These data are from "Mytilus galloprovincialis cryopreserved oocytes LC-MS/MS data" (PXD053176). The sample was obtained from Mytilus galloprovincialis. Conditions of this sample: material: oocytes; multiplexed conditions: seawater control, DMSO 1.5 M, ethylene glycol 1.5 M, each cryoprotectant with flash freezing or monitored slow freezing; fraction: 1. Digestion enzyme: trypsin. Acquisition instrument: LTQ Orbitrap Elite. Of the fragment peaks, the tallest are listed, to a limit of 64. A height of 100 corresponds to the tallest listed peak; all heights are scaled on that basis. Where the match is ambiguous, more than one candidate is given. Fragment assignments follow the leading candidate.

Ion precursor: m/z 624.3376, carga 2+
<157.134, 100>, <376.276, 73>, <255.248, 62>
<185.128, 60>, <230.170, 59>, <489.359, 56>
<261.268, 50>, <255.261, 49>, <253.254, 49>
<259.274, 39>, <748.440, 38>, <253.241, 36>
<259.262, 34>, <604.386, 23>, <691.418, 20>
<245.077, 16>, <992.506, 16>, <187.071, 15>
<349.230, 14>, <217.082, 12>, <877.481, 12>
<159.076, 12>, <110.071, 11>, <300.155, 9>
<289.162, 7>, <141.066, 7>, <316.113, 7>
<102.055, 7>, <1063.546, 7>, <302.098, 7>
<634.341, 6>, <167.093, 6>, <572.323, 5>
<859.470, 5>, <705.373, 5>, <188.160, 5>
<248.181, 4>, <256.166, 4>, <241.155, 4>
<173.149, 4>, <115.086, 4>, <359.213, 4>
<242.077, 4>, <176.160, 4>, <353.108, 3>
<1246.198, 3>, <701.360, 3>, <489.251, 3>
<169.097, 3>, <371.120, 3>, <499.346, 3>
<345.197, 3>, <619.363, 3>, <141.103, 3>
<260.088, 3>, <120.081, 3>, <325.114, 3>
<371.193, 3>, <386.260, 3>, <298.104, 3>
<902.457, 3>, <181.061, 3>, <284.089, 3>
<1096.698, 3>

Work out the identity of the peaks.
y1 +K(tmt)	376.276
y2 +I	489.359
y3 +D	604.386
y4 +S	691.418
y5 +G	748.440
y6 +E	877.481
y7 +D	992.506
y8 +A	1063.546
b2 +AL	185.128
b3 +A	256.166
b4 +D	371.193
y6-H2O	859.470
a2	157.134
internal-AD-CO	159.076
internal-AD	187.071
internal-DE-CO	217.082
internal-GSD-H2O	242.077
internal-DE	245.077
internal-GSD	260.088
internal-DEG-H2O	284.089
internal-ADE-H2O	298.104
internal-LAD	300.155
internal-DEG	302.098
internal-ADE	316.113
E immonium	102.055
cleaved tag	230.170

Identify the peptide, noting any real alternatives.
ALADEGSDIK(tmt)
ID confidence: 99%

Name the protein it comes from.
Protein disulfide-isomerase (MGAL_10B011470, A0A8B6EJ02), residues 68 to 77; number of other genes with the same peptide: 1.